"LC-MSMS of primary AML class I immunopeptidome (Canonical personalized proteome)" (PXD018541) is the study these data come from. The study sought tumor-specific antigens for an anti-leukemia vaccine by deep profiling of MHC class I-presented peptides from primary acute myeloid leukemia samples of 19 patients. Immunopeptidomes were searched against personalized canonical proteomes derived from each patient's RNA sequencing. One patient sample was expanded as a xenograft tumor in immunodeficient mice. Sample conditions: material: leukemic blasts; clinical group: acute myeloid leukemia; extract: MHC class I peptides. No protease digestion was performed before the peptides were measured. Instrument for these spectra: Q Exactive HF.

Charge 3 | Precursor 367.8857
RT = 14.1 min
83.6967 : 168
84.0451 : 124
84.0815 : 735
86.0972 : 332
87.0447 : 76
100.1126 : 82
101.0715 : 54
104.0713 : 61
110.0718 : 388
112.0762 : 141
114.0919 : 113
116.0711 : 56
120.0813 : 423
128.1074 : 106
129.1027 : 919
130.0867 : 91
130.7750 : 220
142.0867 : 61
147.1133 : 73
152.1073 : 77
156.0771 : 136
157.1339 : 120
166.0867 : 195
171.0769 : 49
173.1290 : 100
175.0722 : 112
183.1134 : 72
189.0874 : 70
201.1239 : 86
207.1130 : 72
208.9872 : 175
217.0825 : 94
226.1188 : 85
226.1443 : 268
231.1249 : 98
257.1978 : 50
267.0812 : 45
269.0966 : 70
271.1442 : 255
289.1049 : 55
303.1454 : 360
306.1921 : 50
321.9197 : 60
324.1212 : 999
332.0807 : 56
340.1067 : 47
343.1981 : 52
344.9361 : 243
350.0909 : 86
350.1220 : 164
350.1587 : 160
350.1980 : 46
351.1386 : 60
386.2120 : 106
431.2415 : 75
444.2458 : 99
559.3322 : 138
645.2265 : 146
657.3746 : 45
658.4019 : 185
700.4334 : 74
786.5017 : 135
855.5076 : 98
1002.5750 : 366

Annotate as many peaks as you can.
166.0867 = y1 +F; 303.1454 = y2 +H; 431.2415 = y3 +K; 559.3322 = y4 +K; 658.4019 = y5 +V; 786.5017 = y6 +K; 1002.5750 = y8 +TD; 201.1239 = b2 +VT; 444.2458 = b4 +DK; 183.1134 = b2-H2O; 173.1290 = a2; 343.1981 = internal DKV; 84.0815 = immonium K-NH3; 110.0718 = immonium H; 120.0813 = immonium F

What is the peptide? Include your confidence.
VTDKVKKHF
Estimated confidence: 99%

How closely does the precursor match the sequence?
Theoretical m/z 367.8854; mass error +0.9 ppm.

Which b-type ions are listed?
b2 and b4.